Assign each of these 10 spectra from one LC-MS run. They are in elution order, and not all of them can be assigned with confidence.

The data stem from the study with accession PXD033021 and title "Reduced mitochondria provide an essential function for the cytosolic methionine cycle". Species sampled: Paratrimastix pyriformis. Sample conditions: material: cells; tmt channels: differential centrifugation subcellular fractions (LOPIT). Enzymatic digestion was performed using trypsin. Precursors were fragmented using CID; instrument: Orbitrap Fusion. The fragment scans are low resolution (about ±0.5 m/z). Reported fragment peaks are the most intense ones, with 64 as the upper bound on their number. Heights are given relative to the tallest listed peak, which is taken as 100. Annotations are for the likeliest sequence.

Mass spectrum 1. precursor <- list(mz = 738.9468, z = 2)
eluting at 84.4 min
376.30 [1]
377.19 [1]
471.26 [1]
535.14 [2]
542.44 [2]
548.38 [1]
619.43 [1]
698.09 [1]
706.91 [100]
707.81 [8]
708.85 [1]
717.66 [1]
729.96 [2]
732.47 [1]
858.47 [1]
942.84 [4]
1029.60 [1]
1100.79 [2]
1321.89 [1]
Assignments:
376.30  y1
548.38  y3
619.43  y4
729.96  p-H2O++
858.47  b6
942.84  y7
ID: [TMT6plex]-M[Oxidation]ASPLLATAK[TMT6plex] (confidence 90%)

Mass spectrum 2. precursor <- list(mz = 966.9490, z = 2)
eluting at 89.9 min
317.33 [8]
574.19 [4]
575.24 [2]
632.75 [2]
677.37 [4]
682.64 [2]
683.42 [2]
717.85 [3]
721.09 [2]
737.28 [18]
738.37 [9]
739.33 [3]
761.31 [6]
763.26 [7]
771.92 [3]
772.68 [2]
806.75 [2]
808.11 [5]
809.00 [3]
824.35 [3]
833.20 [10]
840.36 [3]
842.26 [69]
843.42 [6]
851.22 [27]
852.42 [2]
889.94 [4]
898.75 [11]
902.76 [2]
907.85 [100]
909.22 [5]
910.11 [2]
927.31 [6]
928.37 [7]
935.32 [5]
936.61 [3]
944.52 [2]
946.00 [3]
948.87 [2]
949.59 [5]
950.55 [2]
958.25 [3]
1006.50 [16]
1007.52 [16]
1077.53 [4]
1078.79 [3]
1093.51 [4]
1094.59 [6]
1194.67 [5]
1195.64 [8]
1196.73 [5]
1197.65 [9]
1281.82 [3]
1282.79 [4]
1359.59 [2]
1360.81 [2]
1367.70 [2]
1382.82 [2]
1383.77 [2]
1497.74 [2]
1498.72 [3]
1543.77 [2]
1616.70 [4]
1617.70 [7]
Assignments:
317.33  b1
574.19  b3
737.28  b4
738.37  b4 13C
840.36  y8
927.31  y9
935.32  b6
1006.50  b7
1093.51  b8
1194.67  b9
1616.70  y15
ID: [TMT6plex]-SPC[Carbamidomethyl]YPTASTSTC[Carbamidomethyl]SAIT (confidence 99%)

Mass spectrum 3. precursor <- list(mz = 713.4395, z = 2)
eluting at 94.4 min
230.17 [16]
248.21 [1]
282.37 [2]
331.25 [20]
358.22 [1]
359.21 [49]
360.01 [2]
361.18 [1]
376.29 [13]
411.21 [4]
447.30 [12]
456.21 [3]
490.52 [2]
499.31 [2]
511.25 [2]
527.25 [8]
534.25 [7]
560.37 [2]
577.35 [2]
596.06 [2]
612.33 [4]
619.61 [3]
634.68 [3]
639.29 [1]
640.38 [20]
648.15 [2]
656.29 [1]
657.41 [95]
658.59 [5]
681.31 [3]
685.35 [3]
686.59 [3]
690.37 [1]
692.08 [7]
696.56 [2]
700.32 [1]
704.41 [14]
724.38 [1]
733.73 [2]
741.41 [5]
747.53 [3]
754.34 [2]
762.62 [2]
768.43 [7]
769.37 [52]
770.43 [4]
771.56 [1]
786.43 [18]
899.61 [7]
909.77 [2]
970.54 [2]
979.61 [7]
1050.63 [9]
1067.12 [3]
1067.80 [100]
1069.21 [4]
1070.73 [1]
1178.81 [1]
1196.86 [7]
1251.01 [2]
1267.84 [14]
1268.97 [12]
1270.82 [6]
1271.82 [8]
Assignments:
331.25  a1
359.21  b1
376.29  y1
447.30  y2
456.21  b2
499.31  a3
527.25  b3
534.25  y8++
560.37  y3
612.33  a4
640.38  b4
657.41  y4
658.59  y4 13C
704.41  p-H2O++
741.41  a5
768.43  y5-H2O
769.37  b5
770.43  b5 13C
786.43  y5
899.61  y6
970.54  y7
979.61  b7
1050.63  b8
1067.80  y8
ID: [TMT6plex]-Q[Deamidated]PALEPLAK[TMT6plex] (confidence 99%)

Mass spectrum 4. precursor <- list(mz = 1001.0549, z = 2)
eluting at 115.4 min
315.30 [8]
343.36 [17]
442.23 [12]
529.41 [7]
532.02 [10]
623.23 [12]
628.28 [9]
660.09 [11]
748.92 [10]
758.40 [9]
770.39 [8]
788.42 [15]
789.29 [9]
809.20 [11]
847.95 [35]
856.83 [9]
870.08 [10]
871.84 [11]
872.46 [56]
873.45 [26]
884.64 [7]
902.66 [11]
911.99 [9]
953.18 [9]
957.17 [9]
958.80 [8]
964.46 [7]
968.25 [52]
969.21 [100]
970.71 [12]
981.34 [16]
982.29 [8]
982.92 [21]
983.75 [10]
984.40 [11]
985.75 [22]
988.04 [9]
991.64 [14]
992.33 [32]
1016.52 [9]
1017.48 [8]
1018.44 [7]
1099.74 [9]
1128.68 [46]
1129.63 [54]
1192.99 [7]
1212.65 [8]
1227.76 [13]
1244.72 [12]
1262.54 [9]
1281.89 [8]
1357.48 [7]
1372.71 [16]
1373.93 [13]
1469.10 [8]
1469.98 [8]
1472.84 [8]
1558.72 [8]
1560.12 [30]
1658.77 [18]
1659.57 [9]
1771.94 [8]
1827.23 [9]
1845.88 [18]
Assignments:
315.30  a1
343.36  b1
442.23  b2
529.41  b3
628.28  b4
770.39  y8-H2O
788.42  y8
789.29  y8 13C
872.46  b6
873.45  b6 13C
884.64  y9-NH3
985.75  b7
991.64  p-H2O++
1099.74  b8
1128.68  y11
1212.65  b9
1372.71  y13
1469.10  b12
1469.98  b12 13C
1558.72  y15
ID: [TMT6plex]-LVSVEDLNLQGAGTAQR via the M+1 peak (confidence 60%); else [TMT6plex]-LVSVEDLNLQ[Deamidated]GAGTAQR (confidence 35%)
A deamidated peptide is hard to tell from a heavier isotope of the unmodified one.

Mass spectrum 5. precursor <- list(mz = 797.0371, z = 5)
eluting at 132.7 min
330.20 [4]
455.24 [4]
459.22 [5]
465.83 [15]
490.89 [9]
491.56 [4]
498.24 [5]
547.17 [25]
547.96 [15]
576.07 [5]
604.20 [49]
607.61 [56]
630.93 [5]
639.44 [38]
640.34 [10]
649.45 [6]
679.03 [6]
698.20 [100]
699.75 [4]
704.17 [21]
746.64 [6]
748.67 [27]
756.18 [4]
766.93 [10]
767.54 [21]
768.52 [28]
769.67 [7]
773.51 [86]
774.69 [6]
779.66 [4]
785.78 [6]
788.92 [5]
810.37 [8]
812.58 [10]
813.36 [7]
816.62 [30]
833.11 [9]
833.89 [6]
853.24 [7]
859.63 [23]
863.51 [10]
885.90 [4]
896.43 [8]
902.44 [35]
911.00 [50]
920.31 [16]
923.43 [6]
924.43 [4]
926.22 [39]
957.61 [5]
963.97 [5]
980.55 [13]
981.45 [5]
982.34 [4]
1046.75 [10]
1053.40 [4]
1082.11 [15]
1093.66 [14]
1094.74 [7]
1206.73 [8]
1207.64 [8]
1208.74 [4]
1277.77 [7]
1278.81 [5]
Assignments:
490.89  b7++
639.44  b10++
698.20  y16+++ or y9++
704.17  b11++
748.67  y10++
768.52  b12++
773.51  y18+++
833.11  b13++
902.44  y21+++
911.00  y13++
926.22  y22+++
980.55  b7
981.45  b7 13C
1046.75  y16++
1093.66  b8
1094.74  b8 13C
1206.73  b9
1277.77  b10
1278.81  b10 13C
ID: [TMT6plex]-IGTNMYALLAEEEPQEAAPVQ[Deamidated]TPPK[TMT6plex]PVAAEK[TMT6plex] (confidence 60%); else [TMT6plex]-IGTNMYALLAEEEPQ[Deamidated]EAAPVQTPPK[TMT6plex]PVAAEK[TMT6plex] (confidence 15%); else [TMT6plex]-IGTNMYALLAEEEPQEAAPVQTPPK[TMT6plex]PVAAEK[TMT6plex] via the M+1 peak (confidence 5%)

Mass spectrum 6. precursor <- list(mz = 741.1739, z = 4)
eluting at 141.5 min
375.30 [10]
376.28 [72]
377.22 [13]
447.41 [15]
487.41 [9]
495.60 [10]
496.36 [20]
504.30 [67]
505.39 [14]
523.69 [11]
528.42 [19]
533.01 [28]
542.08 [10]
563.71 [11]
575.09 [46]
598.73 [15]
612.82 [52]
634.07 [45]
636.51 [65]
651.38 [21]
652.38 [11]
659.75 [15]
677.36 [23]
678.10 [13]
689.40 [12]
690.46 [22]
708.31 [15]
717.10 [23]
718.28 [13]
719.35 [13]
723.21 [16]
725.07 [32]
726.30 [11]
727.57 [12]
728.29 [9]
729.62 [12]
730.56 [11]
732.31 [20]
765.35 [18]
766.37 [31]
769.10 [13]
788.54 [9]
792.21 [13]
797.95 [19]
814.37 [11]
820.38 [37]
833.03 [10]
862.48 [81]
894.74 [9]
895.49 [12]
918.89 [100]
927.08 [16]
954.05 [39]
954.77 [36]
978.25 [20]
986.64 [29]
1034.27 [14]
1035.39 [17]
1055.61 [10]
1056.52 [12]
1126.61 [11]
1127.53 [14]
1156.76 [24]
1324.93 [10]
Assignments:
376.28  y1
377.22  y1 13C
504.30  y2
505.39  y2 13C
528.42  y6++
542.08  b6++
563.71  y7++
634.07  b8++
651.38  y3
652.38  y3 13C
677.36  b9++
725.07  b10-H2O++
766.37  y4
797.95  b11++
862.48  b12++
895.49  y5
918.89  b13++
954.05  b14++
1034.27  b15++
1055.61  y6
1126.61  y7
ID: [TMT6plex]-LGK[TMT6plex]PIDIASIQQIAC[Carbamidomethyl]EN[Deamidated]FQK[TMT6plex] (confidence 65%); else [TMT6plex]-LGK[TMT6plex]PIDIASIQQIAC[Carbamidomethyl]ENFQ[Deamidated]K[TMT6plex] (confidence 30%)
The peaks do not settle the modification site.

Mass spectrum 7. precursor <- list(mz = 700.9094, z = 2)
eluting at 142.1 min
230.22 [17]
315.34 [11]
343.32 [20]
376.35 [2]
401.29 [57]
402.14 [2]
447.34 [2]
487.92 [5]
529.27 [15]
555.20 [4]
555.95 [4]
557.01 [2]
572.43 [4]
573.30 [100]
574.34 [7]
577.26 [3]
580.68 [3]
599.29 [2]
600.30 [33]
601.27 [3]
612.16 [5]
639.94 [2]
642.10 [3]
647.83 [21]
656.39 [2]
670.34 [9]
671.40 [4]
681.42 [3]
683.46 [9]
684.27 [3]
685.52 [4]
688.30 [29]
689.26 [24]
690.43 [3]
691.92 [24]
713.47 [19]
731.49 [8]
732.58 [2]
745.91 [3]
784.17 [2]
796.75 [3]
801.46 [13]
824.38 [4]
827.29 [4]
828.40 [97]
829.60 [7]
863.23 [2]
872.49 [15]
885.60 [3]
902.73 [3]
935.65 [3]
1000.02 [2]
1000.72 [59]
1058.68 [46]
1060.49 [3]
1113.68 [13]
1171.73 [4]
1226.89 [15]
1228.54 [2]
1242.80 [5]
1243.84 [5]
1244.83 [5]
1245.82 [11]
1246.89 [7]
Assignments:
315.34  a1
343.32  b1
401.29  y3
402.14  y3 13C
529.27  b2
555.20  y5-H2O
572.43  a3
573.30  y5
574.34  y5 13C
600.30  b3
601.27  b3 13C
670.34  y6-H2O
685.52  a4
688.30  y6
691.92  p-H2O++
713.47  b4
801.46  y7
828.40  b5
872.49  y8
885.60  b6
1000.72  b7
1058.68  y9
1113.68  b8
1226.89  b9
ID: [TMT6plex]-IWALN[Deamidated]GDLLR (confidence 99%)

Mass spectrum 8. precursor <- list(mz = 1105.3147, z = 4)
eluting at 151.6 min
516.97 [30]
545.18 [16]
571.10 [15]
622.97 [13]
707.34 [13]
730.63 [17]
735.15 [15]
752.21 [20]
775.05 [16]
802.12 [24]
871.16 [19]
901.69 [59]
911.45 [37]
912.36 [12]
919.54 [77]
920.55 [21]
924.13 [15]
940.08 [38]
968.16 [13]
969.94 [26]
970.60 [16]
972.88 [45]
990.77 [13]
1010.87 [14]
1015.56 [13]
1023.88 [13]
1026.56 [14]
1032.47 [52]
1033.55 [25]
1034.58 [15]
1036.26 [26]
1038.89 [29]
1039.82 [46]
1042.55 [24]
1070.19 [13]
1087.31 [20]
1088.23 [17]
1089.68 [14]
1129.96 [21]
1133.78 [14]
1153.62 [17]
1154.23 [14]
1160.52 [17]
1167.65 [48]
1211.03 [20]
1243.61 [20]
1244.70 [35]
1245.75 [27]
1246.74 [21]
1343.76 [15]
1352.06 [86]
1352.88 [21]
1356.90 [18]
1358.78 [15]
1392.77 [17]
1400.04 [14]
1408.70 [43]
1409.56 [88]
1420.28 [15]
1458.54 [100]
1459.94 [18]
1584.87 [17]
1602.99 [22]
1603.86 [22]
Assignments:
707.34  b4
901.69  y23+++
911.45  y14++
919.54  b6
920.55  b6 13C
970.60  y6
972.88  y25+++
990.77  y16++
1032.47  b7
1033.55  b7 13C
1087.31  y18-H2O++ or y28+++
1089.68  b8
1129.96  y30+++
1153.62  y19++
1160.52  b9
1167.65  y31+++
1352.06  y23++
1408.70  y24++
1458.54  y25++
1584.87  b13-H2O
1602.99  b13
1603.86  b13 13C
ID: [TMT6plex]-TDC[Carbamidomethyl]TLVIGAN[Deamidated]DIVNPDALDNPASPIANM[Oxidation]PVIHAWEAK[TMT6plex] (confidence 55%); else [TMT6plex]-TDC[Carbamidomethyl]TLVIGANDIVN[Deamidated]PDALDNPASPIANM[Oxidation]PVIHAWEAK[TMT6plex] (confidence 15%); else [TMT6plex]-TDC[Carbamidomethyl]TLVIGANDIVNPDALDN[Deamidated]PASPIANM[Oxidation]PVIHAWEAK[TMT6plex] (confidence 10%)
The peaks do not settle the modification site.

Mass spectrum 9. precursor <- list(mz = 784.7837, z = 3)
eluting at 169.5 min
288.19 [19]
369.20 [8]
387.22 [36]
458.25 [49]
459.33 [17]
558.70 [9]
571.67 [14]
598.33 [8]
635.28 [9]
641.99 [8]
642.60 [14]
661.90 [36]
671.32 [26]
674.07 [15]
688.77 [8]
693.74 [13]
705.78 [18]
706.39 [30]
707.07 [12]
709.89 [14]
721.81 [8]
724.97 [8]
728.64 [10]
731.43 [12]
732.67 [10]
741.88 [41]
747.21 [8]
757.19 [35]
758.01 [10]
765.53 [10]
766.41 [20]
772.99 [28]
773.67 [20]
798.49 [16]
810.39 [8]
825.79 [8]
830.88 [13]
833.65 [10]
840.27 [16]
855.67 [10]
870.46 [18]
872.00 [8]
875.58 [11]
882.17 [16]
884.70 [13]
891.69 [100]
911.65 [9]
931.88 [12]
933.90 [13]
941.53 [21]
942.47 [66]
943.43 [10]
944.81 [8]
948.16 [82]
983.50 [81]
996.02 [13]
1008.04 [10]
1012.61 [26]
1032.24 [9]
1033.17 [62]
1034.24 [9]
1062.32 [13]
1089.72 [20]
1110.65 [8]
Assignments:
288.19  y2
369.20  y3-H2O
387.22  y3
458.25  y4
459.33  y4 13C
598.33  b4
661.90  b12-H2O++
671.32  b12++
705.78  y14++
741.88  b14++ or y15++
798.49  b15++
870.46  y8
891.69  b17++
941.53  y9
942.47  b8
943.43  b8 13C
948.16  b18++
983.50  b19++
1012.61  y10
1033.17  b20++
1089.72  b21++
1110.65  b10
ID: [TMT6plex]-AALIASDAPATQ[Deamidated]AALDALAVLR (confidence 25%)

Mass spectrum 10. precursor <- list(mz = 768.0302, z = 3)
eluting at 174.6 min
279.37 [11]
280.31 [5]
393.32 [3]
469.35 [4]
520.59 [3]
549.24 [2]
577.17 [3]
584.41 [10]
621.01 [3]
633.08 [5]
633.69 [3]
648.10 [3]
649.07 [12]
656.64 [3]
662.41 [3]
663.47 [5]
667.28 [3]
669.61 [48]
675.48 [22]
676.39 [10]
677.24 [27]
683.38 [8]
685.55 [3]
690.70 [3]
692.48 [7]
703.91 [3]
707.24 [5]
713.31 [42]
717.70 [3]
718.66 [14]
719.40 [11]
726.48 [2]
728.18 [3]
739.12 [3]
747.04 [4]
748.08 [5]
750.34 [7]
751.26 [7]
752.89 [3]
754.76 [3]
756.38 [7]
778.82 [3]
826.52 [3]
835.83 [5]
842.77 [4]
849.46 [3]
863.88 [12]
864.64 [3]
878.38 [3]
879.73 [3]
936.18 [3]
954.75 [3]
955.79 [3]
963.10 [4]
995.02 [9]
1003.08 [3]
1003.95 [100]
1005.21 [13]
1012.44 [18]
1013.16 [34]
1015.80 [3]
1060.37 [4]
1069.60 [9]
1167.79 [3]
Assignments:
279.37  y2
393.32  b1
584.41  b7++
649.07  b8++
692.48  b9++
863.88  b13++
963.10  b15++
1003.95  b16-H2O++
1012.44  b16++
ID: [TMT6plex]-YPWC[Carbamidomethyl]EMAESATNGPTVLF (confidence 90%)